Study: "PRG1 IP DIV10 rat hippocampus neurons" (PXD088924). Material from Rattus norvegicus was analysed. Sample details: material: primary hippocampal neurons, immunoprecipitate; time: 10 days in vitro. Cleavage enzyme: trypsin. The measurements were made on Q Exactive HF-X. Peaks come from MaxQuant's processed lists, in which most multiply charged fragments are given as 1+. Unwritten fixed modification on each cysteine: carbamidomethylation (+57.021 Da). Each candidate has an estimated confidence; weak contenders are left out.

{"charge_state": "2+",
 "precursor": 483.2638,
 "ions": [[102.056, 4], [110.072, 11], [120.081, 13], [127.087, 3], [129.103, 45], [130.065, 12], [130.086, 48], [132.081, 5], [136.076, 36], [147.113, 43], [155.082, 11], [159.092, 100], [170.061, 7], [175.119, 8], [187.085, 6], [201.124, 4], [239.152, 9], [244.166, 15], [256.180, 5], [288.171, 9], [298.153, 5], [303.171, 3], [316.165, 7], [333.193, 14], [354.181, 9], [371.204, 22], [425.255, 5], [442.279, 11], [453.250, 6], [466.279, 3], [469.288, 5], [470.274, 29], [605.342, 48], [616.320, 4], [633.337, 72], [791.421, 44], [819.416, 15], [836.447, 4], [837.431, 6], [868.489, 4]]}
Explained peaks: 129.103 (y1-H2O) | 130.086 (y1-NH3) | 136.076 (Y immonium) | 147.113 (y1) | 159.092 (W immonium) | 239.152 (b2-NH3) | 256.180 (b2) | 316.165 (y2-NH3) | 333.193 (y2) | 354.181 (b3-NH3) | 371.204 (b3) | 442.279 (a4) | 453.250 (b4-NH3) | 470.274 (b4) | 605.342 (a5) | 633.337 (b5) | 791.421 (a6) | 819.416 (b6)
Call: VRDVYWK (99%)
Precursor error: -0.0 ppm
Share of listed intensity explained: 79%
Backbone bonds with an ion: 5 of 6
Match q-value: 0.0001
Source protein: Splicing factor 3B subunit 1 (Sf3b1, G3V7T6)
Location: 1261-1267
Taxon: Rattus norvegicus
Neutral mass: 964.513 Da